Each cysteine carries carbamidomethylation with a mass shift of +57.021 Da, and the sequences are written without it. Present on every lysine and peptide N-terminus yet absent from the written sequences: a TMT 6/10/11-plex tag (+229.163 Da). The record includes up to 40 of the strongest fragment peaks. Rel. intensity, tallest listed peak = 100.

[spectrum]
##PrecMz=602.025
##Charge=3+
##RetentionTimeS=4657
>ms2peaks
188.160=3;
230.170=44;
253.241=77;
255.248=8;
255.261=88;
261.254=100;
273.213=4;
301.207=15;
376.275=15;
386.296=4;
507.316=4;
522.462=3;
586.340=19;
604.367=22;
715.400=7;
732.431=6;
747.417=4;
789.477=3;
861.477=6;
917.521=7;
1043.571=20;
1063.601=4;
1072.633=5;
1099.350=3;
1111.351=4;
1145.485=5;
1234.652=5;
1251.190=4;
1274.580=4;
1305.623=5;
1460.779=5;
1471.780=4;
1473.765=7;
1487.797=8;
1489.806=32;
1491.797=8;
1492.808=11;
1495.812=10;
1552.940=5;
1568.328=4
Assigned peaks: y1 +K = 376.28, y2 +M = 507.32, y3 +P = 604.37, y4 +Q = 732.43, y5 +E = 861.48, b1 +A = 301.21, b4 +IGD = 586.34, b6 +KE = 1072.63, y4-17 = 715.40, a1 = 273.21, a2 = 386.30, whole tag = 230.17
Peptide candidates: {"AIGDKEQPMK": 0.99}
Modifications: only the fixed ones
Cleavages seen: 7 of 9
Source protein: Tektin (MGAL_10B025588, A0A8B6GPN2)
Position in protein: 302-311
Organism: Mytilus galloprovincialis
Precursor neutral mass: 1803.053 Da
Stretches of unproven order: I2-D4

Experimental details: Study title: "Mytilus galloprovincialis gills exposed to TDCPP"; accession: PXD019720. Sample from Mytilus galloprovincialis. Experimental condition: run type: fraction series; material: gills; mixed conditions: control, solvent control (acetone) and TDCPP 10 µg/L at 7 and 28 days; extract: high pH reversed-phase peptide fraction; fraction: fraction 5. Digestion: trypsin. Spectra from LTQ Orbitrap Elite.